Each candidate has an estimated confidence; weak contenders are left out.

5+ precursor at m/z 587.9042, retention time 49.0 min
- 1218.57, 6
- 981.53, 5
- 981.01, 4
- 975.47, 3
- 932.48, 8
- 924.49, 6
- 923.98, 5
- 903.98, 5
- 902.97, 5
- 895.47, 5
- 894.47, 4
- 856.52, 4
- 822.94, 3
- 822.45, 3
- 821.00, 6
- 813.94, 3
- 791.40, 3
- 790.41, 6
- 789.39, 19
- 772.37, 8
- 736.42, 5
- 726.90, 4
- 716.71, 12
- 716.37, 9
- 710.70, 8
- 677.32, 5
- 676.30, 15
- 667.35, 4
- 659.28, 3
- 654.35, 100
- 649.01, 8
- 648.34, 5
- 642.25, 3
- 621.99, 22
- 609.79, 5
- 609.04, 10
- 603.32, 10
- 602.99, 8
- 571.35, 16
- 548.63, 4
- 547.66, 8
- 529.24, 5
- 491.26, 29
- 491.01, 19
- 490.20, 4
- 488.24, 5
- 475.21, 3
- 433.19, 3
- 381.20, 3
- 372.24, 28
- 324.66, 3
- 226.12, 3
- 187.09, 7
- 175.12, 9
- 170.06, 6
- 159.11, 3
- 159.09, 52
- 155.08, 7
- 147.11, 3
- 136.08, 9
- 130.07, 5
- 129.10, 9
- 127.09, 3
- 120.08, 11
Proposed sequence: DKNGNFIWPGYGDNMRVLDWILRR
Confidence in the match: 90%
Monoisotopic mass: 2934.4712 Da
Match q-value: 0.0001
Protein match: Phosphoenolpyruvate carboxykinase [GTP] (pckG, B2URF0)
Protein's organism: Akkermansia muciniphila
Marked peaks: 175.12 [y1] | 372.24 [y5(2+)] | 736.42 [y11(2+)] | 822.45 [y13(2+)] | 548.63 [y13(3+)] | 903.98 [y14(2+)] | 602.99 [y14(3+)] | 932.48 [y15(2+)] | 621.99 [y15(3+)] | 981.01 [y16(2+)] | 654.35 [y16(3+)] | 716.37 [y17(3+)] | 529.24 [b5] | 676.30 [b6] | 789.39 [b7] | 975.47 [b8] | 488.24 [b8(2+)] | 813.94 [y13-NH3(2+)] | 895.47 [y14-NH3(2+)] | 923.98 [y15-NH3(2+)] | 226.12 [b2-H2O] | 659.28 [b6-NH3] | 772.37 [b7-NH3] | 127.09 [int(PG-CO)] | 155.08 [int(PG)] | 433.19 [int(NGNF)] | 490.20 [int(PGYGD)] | 120.08 [Imm-F] | 136.08 [Imm-Y] | 159.09 [Imm-W] | 603.32 [y14(3+)+i] | 716.71 [y17(3+)+i] | 924.49 [y15-NH3(2+)+i]

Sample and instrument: Biological source: Akkermansia muciniphila ATCC BAA-835. Experimental condition: strain: MucT (ATCC BAA-835); material: cells; medium: basal medium; treatment: vehicle control; time: 12 h. enzyme=trypsin. Peptides were fragmented with HCD and the spectra were recorded on Orbitrap Exploris 480.